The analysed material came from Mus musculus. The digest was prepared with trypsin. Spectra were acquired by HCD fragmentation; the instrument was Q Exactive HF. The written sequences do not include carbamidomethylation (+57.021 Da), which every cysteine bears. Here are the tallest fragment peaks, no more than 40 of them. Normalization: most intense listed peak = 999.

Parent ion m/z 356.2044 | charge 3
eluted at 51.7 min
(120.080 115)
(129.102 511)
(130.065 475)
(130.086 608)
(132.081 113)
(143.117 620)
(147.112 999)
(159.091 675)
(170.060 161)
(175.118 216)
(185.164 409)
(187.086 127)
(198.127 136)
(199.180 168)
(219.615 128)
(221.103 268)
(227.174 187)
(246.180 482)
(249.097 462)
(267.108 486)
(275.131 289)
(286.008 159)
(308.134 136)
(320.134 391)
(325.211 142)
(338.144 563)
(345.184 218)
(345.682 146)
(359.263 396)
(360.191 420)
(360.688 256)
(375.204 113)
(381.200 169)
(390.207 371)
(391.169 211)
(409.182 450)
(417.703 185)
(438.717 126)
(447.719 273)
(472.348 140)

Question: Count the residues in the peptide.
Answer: It has 9 residues.

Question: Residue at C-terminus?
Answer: That is lysine (K).

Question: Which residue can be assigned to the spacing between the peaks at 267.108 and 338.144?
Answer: A residue mass of 71.037, that of alanine (A), matches the observed gap of 71.036.

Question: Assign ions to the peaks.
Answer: 147.112 [y1], 246.180 [y2], 359.263 [y3], 472.348 [y4], 267.108 [b2], 338.144 [b3], 409.182 [b4], 129.102 [y1-H2O], 130.086 [y1-NH3], 249.097 [b2-H2O], 320.134 [b3-H2O], 391.169 [b4-H2O], 199.180 [internal-LL-CO], 227.174 [internal-LL], 159.091 [W immonium]

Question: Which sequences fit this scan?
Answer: EHAAWLLVK, firm

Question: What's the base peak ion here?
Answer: The signal at m/z 147.112 corresponds to y1, namely the last residue (K), charge 1+.

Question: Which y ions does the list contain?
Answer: y1, y2, y3 and y4.

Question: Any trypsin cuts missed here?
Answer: No site was missed.